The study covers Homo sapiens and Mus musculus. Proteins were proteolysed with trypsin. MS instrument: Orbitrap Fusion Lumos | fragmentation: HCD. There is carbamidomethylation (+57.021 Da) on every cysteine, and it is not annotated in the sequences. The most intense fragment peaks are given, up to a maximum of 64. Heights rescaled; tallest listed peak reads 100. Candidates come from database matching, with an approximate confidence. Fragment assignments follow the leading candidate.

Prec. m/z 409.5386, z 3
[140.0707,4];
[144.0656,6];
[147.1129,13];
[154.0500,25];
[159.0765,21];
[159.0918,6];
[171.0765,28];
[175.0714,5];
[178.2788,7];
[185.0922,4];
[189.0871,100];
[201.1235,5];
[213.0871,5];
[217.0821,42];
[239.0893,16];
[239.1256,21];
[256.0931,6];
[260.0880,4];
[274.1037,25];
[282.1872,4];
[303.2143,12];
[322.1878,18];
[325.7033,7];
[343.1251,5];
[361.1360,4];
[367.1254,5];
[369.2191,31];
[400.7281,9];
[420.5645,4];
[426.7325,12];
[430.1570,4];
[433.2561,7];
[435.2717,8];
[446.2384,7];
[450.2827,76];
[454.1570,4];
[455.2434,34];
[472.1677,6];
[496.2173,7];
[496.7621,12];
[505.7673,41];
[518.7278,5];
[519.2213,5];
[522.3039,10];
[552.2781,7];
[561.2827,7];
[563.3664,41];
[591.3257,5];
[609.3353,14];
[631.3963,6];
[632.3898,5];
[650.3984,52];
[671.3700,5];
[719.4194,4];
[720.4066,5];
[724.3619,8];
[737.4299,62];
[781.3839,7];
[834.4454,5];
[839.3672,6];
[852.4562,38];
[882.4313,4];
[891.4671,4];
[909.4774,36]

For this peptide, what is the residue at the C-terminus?
Lysine (K).

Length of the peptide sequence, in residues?
Its length is 11 residues.

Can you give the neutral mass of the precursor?
1225.594 Da, calculated as (m/z − 1.00728) × 3.

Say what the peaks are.
147.1129 (y1), 159.0765 (internal TG), 175.0714 (internal SS), 189.0871 (a2), 201.1235 (internal SI), 217.0821 (b2), 256.0931 (internal TGD-18), 260.0880 (internal GDS), 274.1037 (internal TGD), 282.1872 (y4^2+), 303.2143 (y2), 325.7033 (y5^2+), 361.1360 (internal TGDS), 369.2191 (y6^2+), 426.7325 (y7^2+), 433.2561 (y3-17), 446.2384 (y8-18^2+), 450.2827 (y3), 455.2434 (y8^2+), 472.1677 (b5-18), 496.7621 (y9-18^2+), 505.7673 (y9^2+), 561.2827 (y10-18^2+), 563.3664 (y4), 632.3898 (y5-18), 650.3984 (y5), 719.4194 (y6-18), 720.4066 (y6-17), 737.4299 (y6), 834.4454 (y7-18), 852.4562 (y7), 891.4671 (y8-18), 909.4774 (y8)

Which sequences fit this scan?
SETGDSSIFRK (confidence 99%)

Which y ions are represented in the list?
y1, y2, y3, y4, y5, y6, y7, y8 and y9.

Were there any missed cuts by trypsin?
1: after R10.

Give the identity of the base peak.
For m/z 189.0871, the assignment is a2: the first 2 residues (SE), charge 1+, minus CO.

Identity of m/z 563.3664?
The peak at m/z 563.3664 is y4: the last 4 residues (IFRK), charge 1+.